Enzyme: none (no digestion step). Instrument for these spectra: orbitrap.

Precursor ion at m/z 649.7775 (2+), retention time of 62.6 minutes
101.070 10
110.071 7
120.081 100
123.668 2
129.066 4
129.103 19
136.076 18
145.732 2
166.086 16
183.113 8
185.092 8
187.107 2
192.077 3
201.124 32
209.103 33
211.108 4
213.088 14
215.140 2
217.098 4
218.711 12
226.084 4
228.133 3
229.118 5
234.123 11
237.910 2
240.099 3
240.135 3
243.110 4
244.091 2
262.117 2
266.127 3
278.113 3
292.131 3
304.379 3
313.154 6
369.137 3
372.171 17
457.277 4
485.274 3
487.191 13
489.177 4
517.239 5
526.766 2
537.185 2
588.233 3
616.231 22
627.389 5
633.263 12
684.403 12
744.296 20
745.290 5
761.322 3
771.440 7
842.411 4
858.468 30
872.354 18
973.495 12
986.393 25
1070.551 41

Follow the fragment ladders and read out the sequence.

Precursor: m/z 649.7775; charge: 2+; neutral mass: 1297.540 Da.

In the b series, reading runs from the N-terminus and begins at a proton (1.007):
b2 209.103: +208.096 = perhaps A + H (order unknown)
b3 372.171: +163.068 = Y
b4 487.191: +115.020 = D
b5 616.231: +129.040 = E
b6 744.296: +128.065 = Q
b7 872.354: +128.058 = Q
b8 986.393: +114.039 = N
Step from the final b ion to the whole peptide (MH+ - H2O): 294.14 = possibly F + F

From these steps alone: [208.096]YDEQQN[294.14].

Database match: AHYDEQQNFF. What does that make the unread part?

208.096 Da is AH, whose residues add up to 208.096.
294.14 Da is FF, whose residues add up to 294.137.
The peptide's calculated mass is 1297.536 Da.

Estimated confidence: near certain
Annotated peaks:
- 101.070: Q immonium
- 110.071: H immonium
- 120.081: F immonium
- 136.076: Y immonium
- 166.086: y1
- 209.103: b2
- 234.123: int. NF-CO
- 243.110: int. QN
- 262.117: int. NF
- 313.154: y2
- 372.171: b3
- 487.191: b4
- 616.231: b5
- 744.296: b6
- 872.354: b7
- 986.393: b8